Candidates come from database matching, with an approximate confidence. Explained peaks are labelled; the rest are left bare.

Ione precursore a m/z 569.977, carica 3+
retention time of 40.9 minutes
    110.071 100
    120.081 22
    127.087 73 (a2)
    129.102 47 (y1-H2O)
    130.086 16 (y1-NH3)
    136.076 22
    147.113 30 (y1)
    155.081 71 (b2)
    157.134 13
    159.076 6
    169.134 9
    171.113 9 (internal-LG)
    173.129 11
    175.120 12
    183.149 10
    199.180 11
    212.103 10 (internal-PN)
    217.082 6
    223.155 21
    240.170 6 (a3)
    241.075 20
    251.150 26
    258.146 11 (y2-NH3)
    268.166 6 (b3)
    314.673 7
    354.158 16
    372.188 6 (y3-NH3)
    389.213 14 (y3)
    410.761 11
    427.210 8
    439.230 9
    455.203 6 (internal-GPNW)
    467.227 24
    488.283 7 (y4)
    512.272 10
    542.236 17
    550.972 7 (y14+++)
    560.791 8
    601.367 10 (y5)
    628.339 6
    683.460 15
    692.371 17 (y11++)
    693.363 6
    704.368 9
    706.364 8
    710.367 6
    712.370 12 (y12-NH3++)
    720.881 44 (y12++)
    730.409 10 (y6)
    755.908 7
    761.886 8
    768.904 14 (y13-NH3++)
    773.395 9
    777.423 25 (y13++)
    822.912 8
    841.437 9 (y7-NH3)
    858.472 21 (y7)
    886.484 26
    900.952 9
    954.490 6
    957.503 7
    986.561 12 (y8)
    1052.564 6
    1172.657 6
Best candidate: GPLGPNWKQELVNQK
Posterior probability: 0.99
PTMs: none
Bond coverage: 11 of 14
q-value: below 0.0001
Residues whose order the peaks leave open: P5-W7, N13-Q14

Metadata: Species in the dataset: Homo sapiens and Mus musculus. Conditions of this sample: strain: C57BL/6; material: cerebellum; genotype: wild type; extract: whole tissue lysate (8 M urea); method: Orbitrap Exploris 480. For digestion, trypsin was used. Peptides were fragmented with HCD.